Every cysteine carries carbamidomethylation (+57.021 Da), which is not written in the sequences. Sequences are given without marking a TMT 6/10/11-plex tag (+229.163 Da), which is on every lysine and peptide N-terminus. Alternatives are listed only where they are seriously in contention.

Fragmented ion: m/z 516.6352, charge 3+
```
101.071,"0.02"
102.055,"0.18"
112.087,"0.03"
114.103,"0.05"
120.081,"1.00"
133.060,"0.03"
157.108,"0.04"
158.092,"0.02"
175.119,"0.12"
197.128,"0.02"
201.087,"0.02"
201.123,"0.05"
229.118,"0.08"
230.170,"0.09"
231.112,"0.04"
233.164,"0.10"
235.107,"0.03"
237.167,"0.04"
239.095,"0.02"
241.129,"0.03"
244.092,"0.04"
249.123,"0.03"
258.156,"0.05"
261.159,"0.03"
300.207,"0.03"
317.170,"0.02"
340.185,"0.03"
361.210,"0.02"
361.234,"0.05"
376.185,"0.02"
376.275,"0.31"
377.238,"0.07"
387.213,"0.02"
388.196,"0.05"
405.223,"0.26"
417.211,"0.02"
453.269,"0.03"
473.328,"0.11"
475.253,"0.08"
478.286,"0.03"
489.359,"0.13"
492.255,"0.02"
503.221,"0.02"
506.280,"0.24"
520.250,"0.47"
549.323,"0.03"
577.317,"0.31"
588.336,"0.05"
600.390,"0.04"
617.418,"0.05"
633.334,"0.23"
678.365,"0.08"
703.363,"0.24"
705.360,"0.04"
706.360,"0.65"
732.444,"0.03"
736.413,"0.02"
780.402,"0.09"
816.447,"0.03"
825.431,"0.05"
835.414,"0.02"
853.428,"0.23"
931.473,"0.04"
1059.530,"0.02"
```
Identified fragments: 376.275 [y1] | 489.359 [y2] | 617.418 [y3] | 732.444 [y4] | 361.210 [b1] | 475.253 [b2] | 588.336 [b3] | 703.363 [b4] | 816.447 [b5] | 931.473 [b6] | 1059.530 [b7] | 600.390 [y3-NH3] | 101.071 [immonium Q] | 230.170 [whole tag]
Candidate peptides:
- MNIDIDQLK: confident, 99%
Intensity explained: 18%
Cleavages seen: 8 of 8
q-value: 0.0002
Observed mass: 1546.884 Da
Residues whose order the peaks leave open: none

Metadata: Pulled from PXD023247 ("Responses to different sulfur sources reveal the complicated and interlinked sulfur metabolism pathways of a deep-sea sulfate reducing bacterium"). The origin of the sample is Oceanidesulfovibrio marinus. Sample conditions: run type: fraction series; strain: CS1; material: cells. Digest: trypsin. Run on Q Exactive Plus, fragmented with HCD.